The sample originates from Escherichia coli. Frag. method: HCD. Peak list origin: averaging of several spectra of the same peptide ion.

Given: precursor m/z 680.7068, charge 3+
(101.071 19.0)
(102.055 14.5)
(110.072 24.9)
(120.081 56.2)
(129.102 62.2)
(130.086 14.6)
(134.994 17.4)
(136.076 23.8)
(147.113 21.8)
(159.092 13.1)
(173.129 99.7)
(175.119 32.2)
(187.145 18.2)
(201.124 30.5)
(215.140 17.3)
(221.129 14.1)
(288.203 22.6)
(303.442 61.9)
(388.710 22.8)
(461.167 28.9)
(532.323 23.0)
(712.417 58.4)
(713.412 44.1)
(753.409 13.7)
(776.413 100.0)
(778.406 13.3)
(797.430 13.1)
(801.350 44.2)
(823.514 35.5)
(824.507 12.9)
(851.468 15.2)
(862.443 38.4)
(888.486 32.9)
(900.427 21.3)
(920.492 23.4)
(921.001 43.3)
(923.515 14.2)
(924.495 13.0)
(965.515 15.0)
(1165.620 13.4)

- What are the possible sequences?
  TVDLRQPLQNVPM(+15.99)PFLR - 0.99

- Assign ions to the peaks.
  776.413 → y6
173.129 → a2
712.417 → y6-CH4SO
120.081 → imm. F
713.412 → y6-CH4SO M+1
921.001 → y15 2+ M+1
175.119 → y1
201.124 → b2
920.492 → y15 2+
532.323 → y4
388.710 → y6 2+
288.203 → y2
101.071 → imm. Q
1165.620 → b10
924.495 → b16-H2O 2+

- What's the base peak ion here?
  Identity of m/z 776.413: y6 - the last 6 residues (PMPFLR), charge 1+.

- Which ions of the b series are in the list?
  b2 and b10.

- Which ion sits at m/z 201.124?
  What appears at m/z 201.124 is b2, namely the first 2 residues (TV), charge 1+.

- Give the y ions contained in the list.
  y1, y2, y4, y6 and y15.